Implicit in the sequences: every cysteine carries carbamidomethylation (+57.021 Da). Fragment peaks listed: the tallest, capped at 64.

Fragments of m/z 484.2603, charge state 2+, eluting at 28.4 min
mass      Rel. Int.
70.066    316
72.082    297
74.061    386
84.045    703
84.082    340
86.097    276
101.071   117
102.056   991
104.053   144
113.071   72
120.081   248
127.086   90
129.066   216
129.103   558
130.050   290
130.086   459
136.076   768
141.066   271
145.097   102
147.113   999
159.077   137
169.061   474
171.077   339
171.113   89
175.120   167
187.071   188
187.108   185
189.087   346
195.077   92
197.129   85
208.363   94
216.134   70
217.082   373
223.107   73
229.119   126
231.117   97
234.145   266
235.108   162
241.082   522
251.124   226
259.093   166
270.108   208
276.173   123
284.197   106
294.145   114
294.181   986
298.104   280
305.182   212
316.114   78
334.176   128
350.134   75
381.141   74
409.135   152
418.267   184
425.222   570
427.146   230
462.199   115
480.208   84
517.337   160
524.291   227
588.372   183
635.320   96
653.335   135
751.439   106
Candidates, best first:
  TDYAVLASK, high, 99%
Mods: none
Formula: C43H70N10O15
Error: +4.0 ppm
Backbone bonds with an ion: 7 of 8
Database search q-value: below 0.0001
Taxon: Felis catus
Neutral mass: 966.506 Da
Order taken from the database: T1-D2
Identified fragments: [(147.113, "y1"), (136.076, "imm Y"), (425.222, "y8-NH3^2"), (129.103, "y1-H2O"), (130.086, "y1-NH3"), (74.061, "a1"), (217.082, "b2"), (189.087, "a2"), (84.082, "imm K-NH3"), (72.082, "imm V"), (86.097, "imm L/I"), (234.145, "y2"), (305.182, "y3"), (418.267, "y4"), (588.372, "y6"), (517.337, "y5"), (334.176, "int(YAV)"), (751.439, "y7"), (284.197, "int(AVL)"), (350.134, "int(DYA)"), (216.134, "y2-H2O")]

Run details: The biological source of the sample is Felis catus. The sample: material: brain tissue; health: healthy. The protein sample was treated with trypsin for digestion. Fragmentation by HCD; spectra measured on Q Exactive HF.